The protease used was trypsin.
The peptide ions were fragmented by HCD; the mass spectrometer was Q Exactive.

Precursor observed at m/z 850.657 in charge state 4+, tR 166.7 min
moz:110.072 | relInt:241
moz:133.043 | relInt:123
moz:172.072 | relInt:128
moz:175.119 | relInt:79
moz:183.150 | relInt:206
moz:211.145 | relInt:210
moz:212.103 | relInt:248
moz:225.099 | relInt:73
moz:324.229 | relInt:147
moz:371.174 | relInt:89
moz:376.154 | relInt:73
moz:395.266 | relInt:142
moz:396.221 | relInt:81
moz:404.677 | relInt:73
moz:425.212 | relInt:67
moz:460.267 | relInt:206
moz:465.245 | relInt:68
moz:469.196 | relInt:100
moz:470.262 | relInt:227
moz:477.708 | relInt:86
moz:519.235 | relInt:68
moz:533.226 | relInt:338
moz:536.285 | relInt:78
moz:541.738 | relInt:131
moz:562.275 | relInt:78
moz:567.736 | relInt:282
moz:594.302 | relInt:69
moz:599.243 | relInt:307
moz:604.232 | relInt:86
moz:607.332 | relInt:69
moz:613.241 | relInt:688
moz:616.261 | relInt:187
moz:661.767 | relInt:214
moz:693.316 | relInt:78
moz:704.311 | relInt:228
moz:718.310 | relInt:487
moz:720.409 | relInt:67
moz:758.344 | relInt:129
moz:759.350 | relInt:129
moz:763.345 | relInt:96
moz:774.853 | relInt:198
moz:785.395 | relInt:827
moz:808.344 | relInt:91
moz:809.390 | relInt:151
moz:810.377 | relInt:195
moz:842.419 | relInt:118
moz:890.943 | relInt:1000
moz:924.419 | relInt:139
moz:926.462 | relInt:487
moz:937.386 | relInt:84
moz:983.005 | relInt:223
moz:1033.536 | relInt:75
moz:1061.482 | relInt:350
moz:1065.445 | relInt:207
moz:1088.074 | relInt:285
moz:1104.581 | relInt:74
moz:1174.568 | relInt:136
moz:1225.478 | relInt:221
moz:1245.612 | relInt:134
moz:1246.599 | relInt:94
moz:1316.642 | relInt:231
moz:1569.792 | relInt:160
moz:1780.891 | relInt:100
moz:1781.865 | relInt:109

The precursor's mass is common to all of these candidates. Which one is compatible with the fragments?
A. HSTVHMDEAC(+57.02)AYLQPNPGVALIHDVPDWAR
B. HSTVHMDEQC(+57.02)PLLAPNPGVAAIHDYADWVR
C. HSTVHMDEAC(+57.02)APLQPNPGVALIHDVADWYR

HSTVHMDEQC(+57.02)PLLAPNPGVAAIHDYADWVR, candidate B. Tally of matched b and y ions: 9 for A, 33 for B and 13 for C.

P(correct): 0.99
Peaks accounted for: imm H 110.072, imm C(cam) 133.043, y_1 175.119, PL-CO internal 183.150, PL internal 211.145, PN internal 212.103, b_2 225.099, PLL internal 324.229, C(+57.02)PL internal 371.174, PLLA internal 395.266, b_7(2+) 404.677, b_4 425.212, y_3 460.267, PNPGV internal 465.245, b_8(2+) 469.196, b_9(2+) 533.226, PNPGVA internal 536.285, b_5 562.275, y_16(3+) 594.302, b_10-H2O(2+) 604.232, b_10(2+) 613.241, b_11(2+) 661.767, b_6 693.316, b_12(2+) 718.310, b_13(2+) 774.853, y_14(2+) 785.395, b_7 808.344, y_6 809.390, b_14(2+) 810.377, y_15(2+) 842.419, y_16(2+) 890.943, y_7 924.419, y_17(2+) 926.462, b_8 937.386, y_18(2+) 983.005, y_8 1061.482, b_9 1065.445, y_20(2+) 1088.074, y_9 1174.568, b_10 1225.478, y_10 1245.612, y_11 1316.642, y_14 1569.792, y_16 1780.891